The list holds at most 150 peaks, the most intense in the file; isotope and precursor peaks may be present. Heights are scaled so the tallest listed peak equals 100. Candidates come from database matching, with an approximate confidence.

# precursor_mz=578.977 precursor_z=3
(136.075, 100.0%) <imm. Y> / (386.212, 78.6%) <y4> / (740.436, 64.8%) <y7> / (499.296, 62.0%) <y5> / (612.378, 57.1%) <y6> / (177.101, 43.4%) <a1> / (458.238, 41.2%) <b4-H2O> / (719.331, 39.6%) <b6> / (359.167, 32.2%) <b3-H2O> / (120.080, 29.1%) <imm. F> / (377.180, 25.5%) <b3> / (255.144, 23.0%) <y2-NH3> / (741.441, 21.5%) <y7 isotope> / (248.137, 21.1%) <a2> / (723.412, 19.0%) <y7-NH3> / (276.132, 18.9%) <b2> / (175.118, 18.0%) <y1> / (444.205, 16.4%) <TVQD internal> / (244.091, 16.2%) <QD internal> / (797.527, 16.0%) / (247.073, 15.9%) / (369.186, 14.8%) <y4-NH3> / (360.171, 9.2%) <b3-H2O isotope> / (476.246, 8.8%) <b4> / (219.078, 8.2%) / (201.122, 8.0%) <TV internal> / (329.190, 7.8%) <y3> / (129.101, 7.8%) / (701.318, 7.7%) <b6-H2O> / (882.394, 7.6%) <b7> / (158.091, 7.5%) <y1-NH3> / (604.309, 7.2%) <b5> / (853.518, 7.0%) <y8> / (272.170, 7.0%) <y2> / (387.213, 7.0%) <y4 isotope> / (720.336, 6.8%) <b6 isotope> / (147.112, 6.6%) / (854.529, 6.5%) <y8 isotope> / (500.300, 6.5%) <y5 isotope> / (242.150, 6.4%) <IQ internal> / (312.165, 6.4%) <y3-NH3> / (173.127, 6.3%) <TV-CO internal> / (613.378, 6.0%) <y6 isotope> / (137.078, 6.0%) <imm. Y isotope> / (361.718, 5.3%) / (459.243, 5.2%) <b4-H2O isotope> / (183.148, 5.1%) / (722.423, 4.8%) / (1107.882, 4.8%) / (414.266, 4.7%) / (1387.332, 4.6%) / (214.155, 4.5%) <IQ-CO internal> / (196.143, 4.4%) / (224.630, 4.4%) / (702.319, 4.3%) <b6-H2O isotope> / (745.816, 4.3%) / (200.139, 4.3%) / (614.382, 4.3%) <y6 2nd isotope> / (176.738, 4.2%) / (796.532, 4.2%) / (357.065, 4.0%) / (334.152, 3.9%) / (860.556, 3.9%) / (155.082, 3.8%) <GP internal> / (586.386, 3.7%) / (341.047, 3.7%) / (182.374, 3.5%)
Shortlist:
1. [+57.0215]-FATVQDYIQLLGGPR (likely)
Observed mass: 1733.909 Da

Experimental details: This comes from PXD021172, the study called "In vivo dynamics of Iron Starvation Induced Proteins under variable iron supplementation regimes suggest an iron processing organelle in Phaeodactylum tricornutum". Biological source: Phaeodactylum tricornutum. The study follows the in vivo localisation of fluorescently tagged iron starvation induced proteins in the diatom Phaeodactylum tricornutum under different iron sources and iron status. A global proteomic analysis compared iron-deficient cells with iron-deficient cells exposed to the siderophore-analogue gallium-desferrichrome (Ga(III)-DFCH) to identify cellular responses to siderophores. Sample conditions: material: cells. Digested with trypsin. The experiment used Q Exactive Plus as its mass spectrometer.